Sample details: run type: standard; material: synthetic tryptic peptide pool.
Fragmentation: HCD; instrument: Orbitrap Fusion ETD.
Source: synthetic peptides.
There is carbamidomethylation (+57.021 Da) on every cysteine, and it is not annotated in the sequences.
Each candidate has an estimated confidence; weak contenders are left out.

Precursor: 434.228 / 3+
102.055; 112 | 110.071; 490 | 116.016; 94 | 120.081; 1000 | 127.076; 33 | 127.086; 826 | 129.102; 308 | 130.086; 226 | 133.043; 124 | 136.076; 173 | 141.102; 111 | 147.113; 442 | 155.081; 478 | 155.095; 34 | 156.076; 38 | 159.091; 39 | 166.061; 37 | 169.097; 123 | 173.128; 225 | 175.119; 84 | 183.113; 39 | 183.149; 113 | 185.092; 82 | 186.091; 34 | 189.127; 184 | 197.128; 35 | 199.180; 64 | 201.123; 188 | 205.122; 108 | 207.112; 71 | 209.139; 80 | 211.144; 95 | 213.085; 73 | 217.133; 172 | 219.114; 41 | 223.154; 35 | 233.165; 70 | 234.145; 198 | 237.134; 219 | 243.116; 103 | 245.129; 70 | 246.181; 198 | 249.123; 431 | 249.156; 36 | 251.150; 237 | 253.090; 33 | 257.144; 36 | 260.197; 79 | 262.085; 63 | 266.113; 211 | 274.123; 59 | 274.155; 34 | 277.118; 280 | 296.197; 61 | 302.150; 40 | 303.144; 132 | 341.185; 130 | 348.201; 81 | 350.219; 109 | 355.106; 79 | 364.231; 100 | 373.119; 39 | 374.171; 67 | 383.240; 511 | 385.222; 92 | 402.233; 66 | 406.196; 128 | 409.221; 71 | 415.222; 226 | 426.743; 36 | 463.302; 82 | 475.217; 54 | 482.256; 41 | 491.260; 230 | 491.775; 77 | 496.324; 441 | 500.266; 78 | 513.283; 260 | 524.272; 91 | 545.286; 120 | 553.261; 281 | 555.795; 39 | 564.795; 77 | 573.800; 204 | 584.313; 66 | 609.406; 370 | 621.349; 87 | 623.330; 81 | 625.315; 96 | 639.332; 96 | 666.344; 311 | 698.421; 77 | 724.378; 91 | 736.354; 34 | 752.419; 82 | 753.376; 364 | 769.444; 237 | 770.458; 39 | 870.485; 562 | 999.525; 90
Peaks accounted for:
- 147.113: y1 +K
- 246.181: y2 +V
- 383.240: y3 +H
- 496.324: y4 +L
- 609.406: y5 +L
- 769.444: y6 +C
- 385.222: y6 2+
- 870.485: y7 +T
- 999.525: y8 +E
- 500.266: y8 2+
- 573.800: y9 2+ +F
- 415.222: y10 3+ +P
- 155.081: b2 +GP
- 302.150: b3 +F
- 129.102: y1-H2O
- 130.086: y1-NH3
- 752.419: y6-NH3
- 426.743: y7-H2O 2+
- 491.260: y8-H2O 2+
- 564.795: y9-H2O 2+
- 127.086: a2
- 274.155: a3
- 209.139: int(HV-CO)
- 217.133: int(PF-CO)
- 223.154: int(LH-CO)
- 237.134: int(HV)
- 245.129: int(PF)
- 249.123: int(FE-CO)
- 251.150: int(LH)
- 262.085: int(TC)
- 274.123: int(CL)
- 277.118: int(FE)
- 350.219: int(LHV)
- 364.231: int(LLH)
- 374.171: int(PFE)
- 463.302: int(LLHV)
- 475.217: int(PFET)
- 524.272: int(CLLH)
- 102.055: imm. E
- 110.071: imm. H
- 120.081: imm. F
- 133.043: imm. C(cam)
- 770.458: y6 13C
Possible peptides:
1. GPFETCLLHVK, 99%
Mods: only the fixed ones
Backbone bonds with an ion: 10 of 10
Measured neutral mass: 1299.662 Da
Peptide ends: one end was not made by the enzyme